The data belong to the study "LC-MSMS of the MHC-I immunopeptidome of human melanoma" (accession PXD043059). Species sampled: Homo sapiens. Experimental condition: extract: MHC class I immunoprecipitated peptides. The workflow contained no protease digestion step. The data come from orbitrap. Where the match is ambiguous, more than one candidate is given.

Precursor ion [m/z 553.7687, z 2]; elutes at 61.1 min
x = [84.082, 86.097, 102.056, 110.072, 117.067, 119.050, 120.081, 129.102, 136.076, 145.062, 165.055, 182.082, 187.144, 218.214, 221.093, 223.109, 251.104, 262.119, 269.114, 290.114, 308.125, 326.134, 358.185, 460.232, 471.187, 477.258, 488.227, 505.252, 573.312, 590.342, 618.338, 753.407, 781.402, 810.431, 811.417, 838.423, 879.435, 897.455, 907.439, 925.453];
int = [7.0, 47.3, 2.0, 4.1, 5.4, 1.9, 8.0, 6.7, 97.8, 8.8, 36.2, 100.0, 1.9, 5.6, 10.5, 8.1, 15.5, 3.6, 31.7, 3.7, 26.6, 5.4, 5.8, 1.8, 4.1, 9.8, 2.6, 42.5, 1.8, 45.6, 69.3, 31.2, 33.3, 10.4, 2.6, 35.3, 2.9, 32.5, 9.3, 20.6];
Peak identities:
182.082: y(1) +Y
269.114: y(2) +S
326.134: y(3) +G
358.185: b(3) +RSN
505.252: b(4) +F
618.338: b(5) +I
781.402: b(6) +Y
838.423: b(7) +G
925.453: b(8) +S
251.104: y(2)-H2O
308.125: y(3)-H2O
471.187: y(4)-H2O
488.227: b(4)-NH3
907.439: b(8)-H2O
477.258: a(4)
590.342: a(5)
753.407: a(6)
810.431: a(7)
897.455: a(8)
117.067: int. GS-CO
145.062: int. GS
221.093: int. YG
262.119: int. NF
86.097: Imm-L/I
120.081: Imm-F
136.076: Imm-Y
Assignment: RSNFIYGSY, 99%
Modifications: none | Elemental formula: C51H71N13O15 | Monoisotopic mass: 1105.5193 Da | Precursor error: +3.2 ppm | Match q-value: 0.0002 | Source protein: N-acetyltransferase ESCO1 (ESCO1, Q5FWF5) | Order not shown by the fragments: R1-N3